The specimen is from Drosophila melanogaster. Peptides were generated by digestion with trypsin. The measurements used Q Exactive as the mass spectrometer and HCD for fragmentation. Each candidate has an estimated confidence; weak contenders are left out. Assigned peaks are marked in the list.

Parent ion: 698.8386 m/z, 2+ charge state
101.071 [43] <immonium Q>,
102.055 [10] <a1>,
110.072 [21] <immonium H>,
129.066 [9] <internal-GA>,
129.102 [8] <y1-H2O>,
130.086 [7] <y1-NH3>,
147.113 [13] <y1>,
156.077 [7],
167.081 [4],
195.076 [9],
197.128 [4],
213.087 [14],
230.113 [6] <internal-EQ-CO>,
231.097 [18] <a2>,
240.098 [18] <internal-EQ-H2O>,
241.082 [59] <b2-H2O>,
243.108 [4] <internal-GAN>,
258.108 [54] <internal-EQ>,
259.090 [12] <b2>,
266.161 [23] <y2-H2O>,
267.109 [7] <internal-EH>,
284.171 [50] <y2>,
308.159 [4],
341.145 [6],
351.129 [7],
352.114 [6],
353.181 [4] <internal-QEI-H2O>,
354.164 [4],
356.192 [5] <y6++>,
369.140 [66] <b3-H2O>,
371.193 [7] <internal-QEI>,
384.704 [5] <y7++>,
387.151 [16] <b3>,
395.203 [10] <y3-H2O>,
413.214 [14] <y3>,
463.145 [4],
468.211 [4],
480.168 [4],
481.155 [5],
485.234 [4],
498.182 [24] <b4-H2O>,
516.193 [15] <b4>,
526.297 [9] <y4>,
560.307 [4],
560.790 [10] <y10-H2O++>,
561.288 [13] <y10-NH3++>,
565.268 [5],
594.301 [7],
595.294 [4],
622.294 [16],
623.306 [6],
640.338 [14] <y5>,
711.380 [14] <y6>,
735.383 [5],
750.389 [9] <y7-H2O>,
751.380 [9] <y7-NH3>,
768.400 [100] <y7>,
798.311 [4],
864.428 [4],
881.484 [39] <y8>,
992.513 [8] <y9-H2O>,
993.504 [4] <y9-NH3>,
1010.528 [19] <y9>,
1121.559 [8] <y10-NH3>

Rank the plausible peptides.
1. EEQEIGANLEHK (firm, 99%)

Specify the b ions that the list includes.
b2, b3 and b4.

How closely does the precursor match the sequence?
Theoretical m/z 698.8388; mass error -0.3 ppm.

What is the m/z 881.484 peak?
m/z 881.484 is y8: the last 8 residues (IGANLEHK), charge 1+.